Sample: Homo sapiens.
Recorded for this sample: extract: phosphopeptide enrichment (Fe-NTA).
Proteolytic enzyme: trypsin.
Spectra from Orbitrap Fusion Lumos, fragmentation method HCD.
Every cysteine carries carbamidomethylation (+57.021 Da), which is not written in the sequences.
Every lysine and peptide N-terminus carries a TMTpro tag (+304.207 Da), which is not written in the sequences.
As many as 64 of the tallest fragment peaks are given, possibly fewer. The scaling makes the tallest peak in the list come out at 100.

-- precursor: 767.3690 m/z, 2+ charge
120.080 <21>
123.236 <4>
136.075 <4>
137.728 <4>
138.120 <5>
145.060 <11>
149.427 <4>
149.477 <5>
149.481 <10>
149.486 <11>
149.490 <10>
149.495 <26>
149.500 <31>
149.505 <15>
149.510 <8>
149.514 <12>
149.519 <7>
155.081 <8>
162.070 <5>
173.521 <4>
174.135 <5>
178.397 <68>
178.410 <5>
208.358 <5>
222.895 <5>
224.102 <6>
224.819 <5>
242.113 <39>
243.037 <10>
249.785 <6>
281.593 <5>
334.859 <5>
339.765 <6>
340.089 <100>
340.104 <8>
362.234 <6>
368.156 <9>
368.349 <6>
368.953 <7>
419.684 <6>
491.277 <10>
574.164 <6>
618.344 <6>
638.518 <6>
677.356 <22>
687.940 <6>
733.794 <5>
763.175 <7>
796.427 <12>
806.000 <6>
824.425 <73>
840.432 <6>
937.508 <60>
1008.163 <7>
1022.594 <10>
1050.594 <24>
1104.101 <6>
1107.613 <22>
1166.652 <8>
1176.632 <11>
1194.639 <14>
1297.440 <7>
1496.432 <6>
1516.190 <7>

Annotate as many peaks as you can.
340.089 [y3], 824.425 [b4], 937.508 [b5], 242.113 [y3-H3PO4], 1050.594 [b6], 677.356 [b3], 1107.613 [b7], 120.080 [immonium F], 1194.639 [b8], 796.427 [a4], 145.060 [y2-H3PO4], 1176.632 [b8-H2O], 243.037 [y2], 491.277 [b2], 1022.594 [a6], 1166.652 [a8], 155.081 [int PG], 362.234 [b1]

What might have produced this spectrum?
GEWFLLGSPGS[+79.9663]
Confidence: 0.99
Runners-up: n/a

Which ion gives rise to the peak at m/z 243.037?
m/z 243.037 corresponds to y2, i.e. the last 2 residues (GS), charge 1+.

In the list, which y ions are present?
y2 and y3.